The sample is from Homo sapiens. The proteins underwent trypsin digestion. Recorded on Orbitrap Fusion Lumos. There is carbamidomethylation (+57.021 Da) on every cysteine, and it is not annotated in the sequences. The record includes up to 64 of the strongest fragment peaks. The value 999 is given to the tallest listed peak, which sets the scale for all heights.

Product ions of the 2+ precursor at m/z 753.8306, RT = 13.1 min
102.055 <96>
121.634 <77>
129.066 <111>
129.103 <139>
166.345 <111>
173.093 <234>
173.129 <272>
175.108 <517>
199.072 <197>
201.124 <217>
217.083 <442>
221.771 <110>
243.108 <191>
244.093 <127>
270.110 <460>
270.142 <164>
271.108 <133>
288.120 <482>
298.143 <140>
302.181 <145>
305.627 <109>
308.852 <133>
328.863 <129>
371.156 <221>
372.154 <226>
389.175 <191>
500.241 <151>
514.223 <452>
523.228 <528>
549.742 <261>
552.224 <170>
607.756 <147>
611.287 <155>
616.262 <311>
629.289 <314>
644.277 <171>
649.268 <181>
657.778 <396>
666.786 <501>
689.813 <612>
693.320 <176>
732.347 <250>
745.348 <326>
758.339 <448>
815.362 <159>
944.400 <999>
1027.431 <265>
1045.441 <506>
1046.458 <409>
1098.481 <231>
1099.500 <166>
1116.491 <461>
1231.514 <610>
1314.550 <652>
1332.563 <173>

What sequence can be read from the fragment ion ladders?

The precursor ion at m/z 753.8306 carries charge 2+, so its neutral mass is 1505.647 Da.

b series, read from the N-terminus, starting from a proton (1.007):
b(n) 129.066: +128.059 = a gap that may be Q, or A + G (this step gives no order)
b(n) 243.108: +114.042 = N
b(n) 372.154: +129.046 = E
b(n) 500.241: +128.087 = K
b(n) 629.289: +129.048 = E
b(n) 758.339: +129.050 = E
b(n) 815.362: +57.023 = G
b(n) 944.400: +129.038 = E
b(n) 1045.441: +101.041 = T
b(n) 1116.491: +71.050 = A
b(n) 1231.514: +115.023 = D
b(n) 1332.563: +101.049 = T
Subtracting water and the last b ion from MH+: 156.08 = a gap that may be G + V (this step gives no order)

Reading, N- to C-terminus: [gap 128.059]NEKEEGETADT[gap 156.08] (unresolved stretches are given as masses).

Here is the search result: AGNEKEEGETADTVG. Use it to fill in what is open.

The gap of 128.059 is AG, calculated 128.059.
The gap of 156.08 is VG, calculated 156.090.
Total: 1505.648 Da calculated, 1505.647 Da from the precursor.

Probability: 99%
Peak assignments: 102.055 -> immonium E, 129.066 -> b2+, 173.093 -> internal TA, 173.129 -> internal TV-CO, 175.108 -> y2+, 199.072 -> internal DT-H2O, 201.124 -> internal TV, 217.083 -> internal DT, 243.108 -> b3+, 244.093 -> internal NE, 270.110 -> internal GET-H2O, 288.120 -> internal GET, 371.156 -> b7-NH3++, 372.154 -> b4+, 500.241 -> b5+, 514.223 -> b10-H2O++, 523.228 -> b10++, 549.742 -> b11-H2O++, 607.756 -> b12-NH3++, 611.287 -> b6-H2O+, 616.262 -> b12++, 629.289 -> b6+, 657.778 -> b13-H2O++, 666.786 -> b13++, 689.813 -> y13++, 758.339 -> b7+, 815.362 -> b8+, 944.400 -> b9+, 1027.431 -> b10-H2O+, 1045.441 -> b10+, 1098.481 -> b11-H2O+, 1116.491 -> b11+, 1231.514 -> b12+, 1314.550 -> b13-H2O+, 1332.563 -> b13+